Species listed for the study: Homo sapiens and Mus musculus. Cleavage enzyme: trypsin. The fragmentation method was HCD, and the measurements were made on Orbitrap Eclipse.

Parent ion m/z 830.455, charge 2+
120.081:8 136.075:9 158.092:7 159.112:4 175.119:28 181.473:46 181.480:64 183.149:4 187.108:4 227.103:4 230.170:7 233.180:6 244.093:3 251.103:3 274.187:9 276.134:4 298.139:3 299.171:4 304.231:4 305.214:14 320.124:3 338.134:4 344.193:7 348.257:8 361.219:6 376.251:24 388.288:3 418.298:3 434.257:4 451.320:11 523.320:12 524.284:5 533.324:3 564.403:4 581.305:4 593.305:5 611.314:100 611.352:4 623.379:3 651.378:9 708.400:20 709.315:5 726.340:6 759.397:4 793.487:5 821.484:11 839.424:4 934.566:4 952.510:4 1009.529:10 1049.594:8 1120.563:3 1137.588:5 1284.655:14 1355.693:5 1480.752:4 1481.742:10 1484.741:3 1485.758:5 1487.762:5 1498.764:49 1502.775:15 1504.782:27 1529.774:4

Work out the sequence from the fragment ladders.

The neutral mass calculated from the precursor m/z 830.455 and charge 2+ is 1658.895 Da.

From a start of water plus a proton (19.018), the y ions read from the C-terminal end:
y1 175.119: +156.101 = R
y2 274.187: +99.068 = V
y3 361.219: +87.032 = S
y4 524.284: +163.065 = Y
y5 611.314: +87.030 = S
y6 726.340: +115.026 = D
y7 839.424: +113.084 = L/I
y8 952.510: +113.086 = L/I
y9 1009.529: +57.019 = G
y10 1137.588: +128.059 = Q
y11 1284.655: +147.067 = F
MH+ - last y ion: 375.25 = A with the terminal +304.21

The b ladder begins at 1.007 (a proton) and is read from the N-terminus:
b1 376.251: +375.244 = A with the terminal +304.21
b2 523.320: +147.069 = F
b3 651.378: +128.058 = Q
b4 708.400: +57.022 = G
b5 821.484: +113.084 = L/I
b6 934.566: +113.082 = L/I
b7 1049.594: +115.028 = D

Sequence matched: [+304.2071]-AFQGLLDSYSVR (theoretical mass 1658.895 Da). The steps do not tell L from I, so the letters chosen there are not shown by the ladders.

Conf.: very high
Peaks accounted for: 120.081 is imm F, 136.075 is imm Y, 158.092 is y1-NH3, 159.112 is int. SV-CO, 175.119 is y1, 187.108 is int. SV, 251.103 is int. SY, 274.187 is y2, 276.134 is int. FQ, 299.171 is int. QGL, 305.214 is intact tag, 320.124 is int. SYS-H2O, 338.134 is int. SYS, 344.193 is y3-NH3, 348.257 is a1, 361.219 is y3, 376.251 is b1, 523.320 is b2, 524.284 is y4, 593.305 is y5-H2O, 611.314 is y5, 623.379 is a3, 651.378 is b3, 708.400 is b4, 709.315 is y6-NH3, 726.340 is y6, 793.487 is a5, 821.484 is b5, 839.424 is y7, 934.566 is b6, 952.510 is y8, 1009.529 is y9, 1049.594 is b7, 1120.563 is y10-NH3, 1137.588 is y10, 1284.655 is y11